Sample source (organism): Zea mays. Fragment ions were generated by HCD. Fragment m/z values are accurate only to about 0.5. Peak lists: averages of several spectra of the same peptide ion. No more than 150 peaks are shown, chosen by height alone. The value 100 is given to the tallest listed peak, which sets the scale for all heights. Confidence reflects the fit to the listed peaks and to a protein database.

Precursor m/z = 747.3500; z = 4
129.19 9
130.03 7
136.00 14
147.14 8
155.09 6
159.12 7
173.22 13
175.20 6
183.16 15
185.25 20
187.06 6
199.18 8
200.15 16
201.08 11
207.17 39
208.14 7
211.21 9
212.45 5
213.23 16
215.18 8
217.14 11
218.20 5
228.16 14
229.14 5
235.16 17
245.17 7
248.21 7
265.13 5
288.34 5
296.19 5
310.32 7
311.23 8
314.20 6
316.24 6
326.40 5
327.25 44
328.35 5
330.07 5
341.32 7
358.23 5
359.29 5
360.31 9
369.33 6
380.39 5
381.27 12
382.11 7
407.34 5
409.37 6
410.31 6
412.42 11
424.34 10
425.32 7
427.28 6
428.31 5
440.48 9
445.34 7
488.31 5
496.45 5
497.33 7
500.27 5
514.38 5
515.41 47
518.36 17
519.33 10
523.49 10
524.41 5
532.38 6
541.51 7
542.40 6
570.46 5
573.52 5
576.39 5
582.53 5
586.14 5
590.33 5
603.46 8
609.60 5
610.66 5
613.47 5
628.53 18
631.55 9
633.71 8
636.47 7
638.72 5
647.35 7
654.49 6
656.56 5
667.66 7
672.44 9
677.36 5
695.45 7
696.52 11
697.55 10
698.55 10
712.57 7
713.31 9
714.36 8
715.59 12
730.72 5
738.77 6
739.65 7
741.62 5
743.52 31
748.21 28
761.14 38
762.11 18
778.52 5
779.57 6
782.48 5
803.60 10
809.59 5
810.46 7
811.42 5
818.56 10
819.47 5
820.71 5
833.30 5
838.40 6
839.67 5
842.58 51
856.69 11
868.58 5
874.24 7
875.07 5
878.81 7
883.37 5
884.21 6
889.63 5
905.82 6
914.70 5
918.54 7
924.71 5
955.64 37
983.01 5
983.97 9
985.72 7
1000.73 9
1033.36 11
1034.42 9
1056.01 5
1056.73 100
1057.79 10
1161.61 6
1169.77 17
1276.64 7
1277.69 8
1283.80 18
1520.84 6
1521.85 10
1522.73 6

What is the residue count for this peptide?
The peptide is 25 residues long.

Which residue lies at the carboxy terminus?
That is lysine (K).

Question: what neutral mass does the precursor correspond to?
2985.371 Da, where the mass equals 4 times (m/z − 1.00728).

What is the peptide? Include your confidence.
SFVSEYPIVSIEDPFDQDDWVHYAK, confident, 99%

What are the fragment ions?
y1 at 147.14; y3 at 381.27; y4 at 518.36; y6 at 803.60; y7 at 918.54; y8 at 1033.36; y9 at 1161.61; y10 at 1276.64; y12 at 1520.84; y12²⁺ at 761.14; y13²⁺ at 818.56; y16²⁺ at 983.01; y21²⁺ at 1283.80; b2 at 235.16; b4²⁺ at 211.21; b6 at 713.31; b7 at 810.46; y1-H2O at 129.19; y2-H2O at 200.15; b2-H2O at 217.14; b3-H2O at 316.24; a2 at 207.17; immonium Y at 136.00; immonium W at 159.12; y8 M+1 at 1034.42

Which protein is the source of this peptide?
Enolase 2 (ENO2, P42895), residues 291 to 315.

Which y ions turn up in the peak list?
y1, y3, y4, y6, y7, y8, y9, y10, y12, y13, y16 and y21.

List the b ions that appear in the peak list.
b2, b4, b6 and b7.